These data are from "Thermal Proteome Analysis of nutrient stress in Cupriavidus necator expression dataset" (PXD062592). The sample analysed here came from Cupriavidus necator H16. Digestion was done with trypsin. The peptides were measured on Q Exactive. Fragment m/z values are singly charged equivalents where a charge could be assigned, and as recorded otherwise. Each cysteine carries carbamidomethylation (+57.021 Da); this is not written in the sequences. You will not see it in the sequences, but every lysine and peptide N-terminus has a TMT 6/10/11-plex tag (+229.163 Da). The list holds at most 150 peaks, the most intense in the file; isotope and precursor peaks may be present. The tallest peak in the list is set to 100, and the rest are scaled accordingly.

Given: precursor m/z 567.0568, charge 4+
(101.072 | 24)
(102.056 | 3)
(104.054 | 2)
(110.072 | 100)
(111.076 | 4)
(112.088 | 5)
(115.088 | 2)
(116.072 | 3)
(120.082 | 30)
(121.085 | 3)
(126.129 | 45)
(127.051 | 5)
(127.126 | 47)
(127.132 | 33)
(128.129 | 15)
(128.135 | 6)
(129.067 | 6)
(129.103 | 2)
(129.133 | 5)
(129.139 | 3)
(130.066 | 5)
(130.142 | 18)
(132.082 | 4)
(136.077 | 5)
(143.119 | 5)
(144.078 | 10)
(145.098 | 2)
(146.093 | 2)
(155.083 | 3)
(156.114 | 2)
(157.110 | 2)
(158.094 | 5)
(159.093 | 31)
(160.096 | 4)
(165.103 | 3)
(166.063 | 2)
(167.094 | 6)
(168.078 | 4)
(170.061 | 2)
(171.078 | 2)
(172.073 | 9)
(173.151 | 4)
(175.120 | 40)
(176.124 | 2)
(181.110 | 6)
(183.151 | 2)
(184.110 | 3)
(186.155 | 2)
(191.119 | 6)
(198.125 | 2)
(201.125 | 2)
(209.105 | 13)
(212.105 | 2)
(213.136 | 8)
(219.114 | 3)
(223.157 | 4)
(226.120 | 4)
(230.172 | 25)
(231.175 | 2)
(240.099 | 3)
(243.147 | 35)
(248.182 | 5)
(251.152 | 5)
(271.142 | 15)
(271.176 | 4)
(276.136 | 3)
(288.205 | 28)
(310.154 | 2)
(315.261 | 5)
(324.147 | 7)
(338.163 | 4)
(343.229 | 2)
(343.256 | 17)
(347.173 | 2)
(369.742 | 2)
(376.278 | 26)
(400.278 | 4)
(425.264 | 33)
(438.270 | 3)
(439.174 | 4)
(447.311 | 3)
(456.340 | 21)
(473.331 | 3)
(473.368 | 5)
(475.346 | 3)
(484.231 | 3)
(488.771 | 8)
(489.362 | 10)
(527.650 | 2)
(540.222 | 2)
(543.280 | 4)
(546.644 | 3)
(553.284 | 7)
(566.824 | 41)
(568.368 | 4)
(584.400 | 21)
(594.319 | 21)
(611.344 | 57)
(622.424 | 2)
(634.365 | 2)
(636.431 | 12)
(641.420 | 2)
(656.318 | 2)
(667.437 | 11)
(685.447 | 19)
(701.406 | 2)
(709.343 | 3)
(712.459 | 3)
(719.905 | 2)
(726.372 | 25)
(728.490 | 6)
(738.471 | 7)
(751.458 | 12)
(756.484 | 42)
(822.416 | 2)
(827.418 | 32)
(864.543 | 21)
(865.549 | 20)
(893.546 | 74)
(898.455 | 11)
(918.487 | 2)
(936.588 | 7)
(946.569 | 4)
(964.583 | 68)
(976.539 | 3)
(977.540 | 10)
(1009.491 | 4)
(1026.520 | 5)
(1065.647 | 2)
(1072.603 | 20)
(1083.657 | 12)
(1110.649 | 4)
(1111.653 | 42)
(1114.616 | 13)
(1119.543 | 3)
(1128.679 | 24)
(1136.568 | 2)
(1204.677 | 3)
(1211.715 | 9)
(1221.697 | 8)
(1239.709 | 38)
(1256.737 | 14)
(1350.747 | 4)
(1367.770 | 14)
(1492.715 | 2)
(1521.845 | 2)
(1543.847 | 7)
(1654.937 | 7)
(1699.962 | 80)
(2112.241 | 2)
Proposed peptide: LLQTAHAFQQATDWHLR - 99%
Elemental formula: C100[13C]4H158N29[15N]O27
Monoisotopic mass: 2264.2017 Da
Share of listed intensity explained: 69%
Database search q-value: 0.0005
Protein: Glutamyl-tRNA(Gln) amidotransferase subunit A (gatA, Q0KFF8)
Location: 480-496
Species: Cupriavidus necator
Measured neutral mass: 2264.198 Da
Fragment matches:
Imm-Q 101.072
Imm-H 110.072
Imm-H 13C 111.076
Imm-R-NH3 112.088
Imm-F 120.082
Imm-F 13C 121.085
reporter 126.129
reporter 127.126
reporter 127.132
reporter 128.129
reporter 128.135
reporter 129.133
reporter 129.139
reporter 130.142
y1-H2O 157.110
y1-NH3 158.094
Imm-W 159.093
Imm-W 13C 160.096
y1 175.120
y1 13C 176.124
internal AH-CO 181.110
internal AF-CO 191.119
internal AH 209.105
y3^2+ 213.136
internal AF 219.114
internal HL-CO 223.157
cleaved tag 230.172
cleaved tag 13C 231.175
internal HL 251.152
y2-NH3 271.176
internal FQ 276.136
y2 288.205
internal TAH 310.154
a1 315.261
internal WH 324.147
b1 343.256
internal AFQ 347.173
y3 425.264
b6-H2O^2+ 438.270
internal DWH 439.174
b2 456.340
internal HAFQ 484.231
internal TDWH 540.222
b3 584.400
y4-NH3 594.319
y4 611.344
b4-H2O 667.437
b4 685.447
y5-NH3 709.343
b11^2+ 719.905
y5 726.372
a5 728.490
b5-H2O 738.471
b5 756.484
y6 827.418
a6 865.549
b6 893.546
y7 898.455
a7 936.588
b7-H2O 946.569
b7 964.583
y8-NH3 1009.491
y8 1026.520
a8 1083.657
b8 1111.653
y9-H2O 1136.568
a9 1211.715
b9-H2O 1221.697
b9 1239.709
b10-NH3 1350.747
b10 1367.770
y12-NH3 1492.715
b12-H2O 1521.845